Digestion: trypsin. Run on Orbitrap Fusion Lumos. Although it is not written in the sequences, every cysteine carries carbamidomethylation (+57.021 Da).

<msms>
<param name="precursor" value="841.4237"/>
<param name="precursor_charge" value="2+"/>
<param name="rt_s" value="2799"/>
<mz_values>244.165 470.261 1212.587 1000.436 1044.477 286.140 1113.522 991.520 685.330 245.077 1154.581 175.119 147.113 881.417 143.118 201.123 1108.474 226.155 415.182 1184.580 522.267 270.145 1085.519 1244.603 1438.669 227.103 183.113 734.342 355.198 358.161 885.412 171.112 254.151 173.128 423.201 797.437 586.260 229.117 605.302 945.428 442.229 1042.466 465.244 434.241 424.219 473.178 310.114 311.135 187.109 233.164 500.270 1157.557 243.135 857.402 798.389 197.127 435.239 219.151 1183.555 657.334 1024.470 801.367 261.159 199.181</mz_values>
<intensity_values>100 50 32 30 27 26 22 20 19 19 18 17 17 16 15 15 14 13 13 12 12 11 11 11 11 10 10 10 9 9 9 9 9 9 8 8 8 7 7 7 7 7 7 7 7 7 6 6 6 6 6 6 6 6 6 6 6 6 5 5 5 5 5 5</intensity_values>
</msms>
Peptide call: GLN[+0.9840]ELYGHDLVPEPK
Confidence in the match: tentative
Competing matches: GLN[+0.9840]EIYGHDLVPEPK (tentative)
Neutral mass: 1680.833 Da
Peak identities for the first candidate: [(143.12, "a2"), (147.11, "y1"), (171.11, "b2"), (197.13, "int. VP"), (201.12, "int. LN[+0.9840]-CO"), (226.16, "y2-H2O"), (227.10, "int. PE"), (229.12, "int. LN[+0.9840]"), (243.14, "int. EL"), (244.17, "y2"), (245.08, "int. N[+0.9840]E"), (286.14, "b3"), (310.11, "int. GHD"), (355.20, "y3-H2O"), (358.16, "int. LN[+0.9840]E"), (415.18, "b4"), (423.20, "int. GHDL"), (465.24, "int. HDLV"), (470.26, "y4"), (473.18, "int. YGHD"), (797.44, "y7"), (885.41, "b8"), (991.52, "y9"), (1000.44, "b9"), (1085.52, "a10"), (1113.52, "b10"), (1154.58, "y10"), (1212.59, "b11")]